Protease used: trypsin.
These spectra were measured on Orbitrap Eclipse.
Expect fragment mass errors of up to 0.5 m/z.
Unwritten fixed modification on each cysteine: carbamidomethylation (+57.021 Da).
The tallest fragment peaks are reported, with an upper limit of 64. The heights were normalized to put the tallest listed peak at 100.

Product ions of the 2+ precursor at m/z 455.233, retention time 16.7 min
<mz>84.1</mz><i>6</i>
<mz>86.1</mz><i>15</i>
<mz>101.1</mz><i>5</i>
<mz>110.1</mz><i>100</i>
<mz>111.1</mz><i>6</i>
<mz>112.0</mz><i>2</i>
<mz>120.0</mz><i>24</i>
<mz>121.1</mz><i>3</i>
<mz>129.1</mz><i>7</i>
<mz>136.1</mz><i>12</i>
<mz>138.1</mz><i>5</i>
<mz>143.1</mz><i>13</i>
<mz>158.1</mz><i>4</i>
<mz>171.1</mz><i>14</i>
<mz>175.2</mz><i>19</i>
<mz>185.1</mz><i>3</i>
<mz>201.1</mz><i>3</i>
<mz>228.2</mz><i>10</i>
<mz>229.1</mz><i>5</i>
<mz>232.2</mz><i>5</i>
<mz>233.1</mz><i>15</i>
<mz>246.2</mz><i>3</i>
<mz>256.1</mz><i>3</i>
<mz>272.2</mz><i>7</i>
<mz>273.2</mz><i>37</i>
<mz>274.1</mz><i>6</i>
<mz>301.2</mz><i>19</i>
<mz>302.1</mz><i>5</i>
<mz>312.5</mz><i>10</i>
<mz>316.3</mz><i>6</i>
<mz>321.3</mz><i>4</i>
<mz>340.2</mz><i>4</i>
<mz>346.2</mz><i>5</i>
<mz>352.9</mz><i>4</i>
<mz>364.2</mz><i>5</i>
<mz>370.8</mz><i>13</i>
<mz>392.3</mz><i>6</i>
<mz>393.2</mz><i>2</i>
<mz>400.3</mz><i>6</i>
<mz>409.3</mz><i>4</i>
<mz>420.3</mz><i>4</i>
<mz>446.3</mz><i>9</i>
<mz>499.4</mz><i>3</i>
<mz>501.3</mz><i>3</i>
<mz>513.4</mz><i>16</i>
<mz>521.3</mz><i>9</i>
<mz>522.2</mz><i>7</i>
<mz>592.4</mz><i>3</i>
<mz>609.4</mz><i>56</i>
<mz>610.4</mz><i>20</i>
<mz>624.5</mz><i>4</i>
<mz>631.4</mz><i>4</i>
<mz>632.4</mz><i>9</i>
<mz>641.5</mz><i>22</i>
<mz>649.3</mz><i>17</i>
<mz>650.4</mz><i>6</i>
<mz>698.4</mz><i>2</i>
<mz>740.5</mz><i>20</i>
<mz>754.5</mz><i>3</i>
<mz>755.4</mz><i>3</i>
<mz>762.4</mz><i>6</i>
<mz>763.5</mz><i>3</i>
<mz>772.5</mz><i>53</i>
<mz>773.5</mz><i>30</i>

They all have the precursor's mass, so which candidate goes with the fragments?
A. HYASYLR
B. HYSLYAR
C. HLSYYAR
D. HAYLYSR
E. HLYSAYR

Pick B, HYSLYAR.

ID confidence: high
Labelled peaks:
175.2	y_1 +R
246.2	y_2 +A
409.3	y_3 +Y
609.4	y_5 +SL
772.5	y_6 +Y
301.2	b_2 +HY
501.3	b_4 +SL
158.1	y_1-NH3
228.2	y_2-H2O
392.3	y_3-NH3
592.4	y_5-NH3
754.5	y_6-H2O
273.2	a_2
446.3	precursor-H2O(2+)
86.1	imm L/I
136.1	imm Y
610.4	y_5 isotope
773.5	y_6 isotope